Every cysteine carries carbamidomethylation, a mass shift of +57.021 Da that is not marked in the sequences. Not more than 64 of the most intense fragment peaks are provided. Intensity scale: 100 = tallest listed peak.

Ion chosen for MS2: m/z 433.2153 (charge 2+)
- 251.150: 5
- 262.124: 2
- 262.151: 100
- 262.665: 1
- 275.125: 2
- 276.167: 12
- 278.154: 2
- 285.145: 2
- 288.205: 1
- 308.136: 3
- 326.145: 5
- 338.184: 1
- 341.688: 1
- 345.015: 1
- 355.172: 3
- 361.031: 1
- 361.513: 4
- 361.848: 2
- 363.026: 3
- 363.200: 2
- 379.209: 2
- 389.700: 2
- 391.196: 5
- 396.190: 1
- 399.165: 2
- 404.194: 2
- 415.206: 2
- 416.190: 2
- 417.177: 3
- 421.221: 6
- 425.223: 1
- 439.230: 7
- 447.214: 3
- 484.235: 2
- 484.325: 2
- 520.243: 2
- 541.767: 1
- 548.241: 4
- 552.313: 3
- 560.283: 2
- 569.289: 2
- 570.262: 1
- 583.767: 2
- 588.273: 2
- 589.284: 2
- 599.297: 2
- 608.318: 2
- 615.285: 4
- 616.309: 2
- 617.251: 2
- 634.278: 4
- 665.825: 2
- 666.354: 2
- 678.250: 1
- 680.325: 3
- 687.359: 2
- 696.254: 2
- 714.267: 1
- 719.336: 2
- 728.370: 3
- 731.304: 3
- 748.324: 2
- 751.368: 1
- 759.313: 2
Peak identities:
278.154 → y2 +MK
615.285 → y5 +SSY
728.370 → y6 +L
251.150 → b2 +HL
338.184 → b3 +S
425.223 → b4 +S
588.273 → b5 +Y
570.262 → b5-H2O
560.283 → a5
Matches:
  HLSSYMK (90%)
Mods: none
Molecular formula: C38H60N10O11S
Matched intensity: 8%
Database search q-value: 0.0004
Measured neutral mass: 864.416 Da
Probable co-eluting peptide: THSLINNEDTR (3+, m/z 433.88): y2 276.167, b3 326.145, y3 391.196, b4 439.230, b5 552.313, y5 634.278, y6 748.324

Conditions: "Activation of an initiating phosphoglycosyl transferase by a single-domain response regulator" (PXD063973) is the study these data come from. Sample organism: Myxococcus xanthus DK 1622. Recorded for this sample: strain: DK1622 background; material: cells. The proteins had been digested by trypsin. Fragmentation: HCD; instrument: Orbitrap Exploris 480.